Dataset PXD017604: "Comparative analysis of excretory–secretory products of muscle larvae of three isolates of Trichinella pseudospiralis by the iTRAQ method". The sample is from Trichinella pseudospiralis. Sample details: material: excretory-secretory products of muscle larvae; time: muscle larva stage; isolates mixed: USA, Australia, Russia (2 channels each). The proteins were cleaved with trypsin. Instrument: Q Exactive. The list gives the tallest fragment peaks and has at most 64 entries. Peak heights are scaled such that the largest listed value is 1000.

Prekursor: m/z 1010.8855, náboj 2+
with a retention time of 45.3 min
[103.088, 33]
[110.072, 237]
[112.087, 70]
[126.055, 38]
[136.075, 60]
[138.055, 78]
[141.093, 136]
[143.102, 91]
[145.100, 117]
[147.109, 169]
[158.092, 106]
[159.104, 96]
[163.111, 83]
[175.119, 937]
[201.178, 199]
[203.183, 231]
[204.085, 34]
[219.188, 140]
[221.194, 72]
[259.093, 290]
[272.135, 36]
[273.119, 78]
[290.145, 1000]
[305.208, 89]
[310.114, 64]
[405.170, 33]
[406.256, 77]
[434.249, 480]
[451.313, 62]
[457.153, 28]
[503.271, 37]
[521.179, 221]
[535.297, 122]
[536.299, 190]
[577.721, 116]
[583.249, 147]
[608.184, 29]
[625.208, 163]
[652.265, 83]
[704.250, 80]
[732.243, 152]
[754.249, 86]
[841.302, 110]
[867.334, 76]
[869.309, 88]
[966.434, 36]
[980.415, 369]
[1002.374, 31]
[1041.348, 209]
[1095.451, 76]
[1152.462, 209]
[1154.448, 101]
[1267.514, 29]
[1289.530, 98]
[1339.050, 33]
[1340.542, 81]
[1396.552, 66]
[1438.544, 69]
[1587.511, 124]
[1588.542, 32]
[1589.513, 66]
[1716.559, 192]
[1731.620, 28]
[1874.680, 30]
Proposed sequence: (itraq8)-EC(mmts)C(mmts)HGDLLEC(mmts)ADDR
Est. probability: 99%
Lower-ranked matches: none close
Modifications: an iTRAQ 8-plex tag on the N-terminus, methylthio (MMTS) blocking on C2, methylthio (MMTS) blocking on C3 and methylthio (MMTS) blocking on C10
Formula: C70[13C]7H125N22[15N]O28S6
Mass error: -1.5 ppm
Matched intensity: 62%
Measured neutral mass: 2019.756 Da
Order not shown by the fragments: C10-A11
Fragment ions:
  110.072 Imm-H
  112.087 Imm-R-NH3
  158.092 y1-NH3
  175.119 y1
  272.135 y2-H2O
  273.119 y2-NH3
  290.145 y2
  310.114 HGD internal
  405.170 y3
  406.256 a1
  434.249 b1
  577.721 b7(2+)
  583.249 b2
  608.184 y5-NH3
  625.208 y5
  704.250 a3
  732.243 b3
  754.249 y6
  867.334 y7
  869.309 b4
  980.415 y8
  1002.374 precursor-NH3(2+)
  1041.348 b6
  1095.451 y9
  1152.462 y10
  1154.448 b7
  1267.514 b8
  1289.530 y11
  1396.552 b9
  1438.544 y12
  1587.511 y13
  1731.620 b12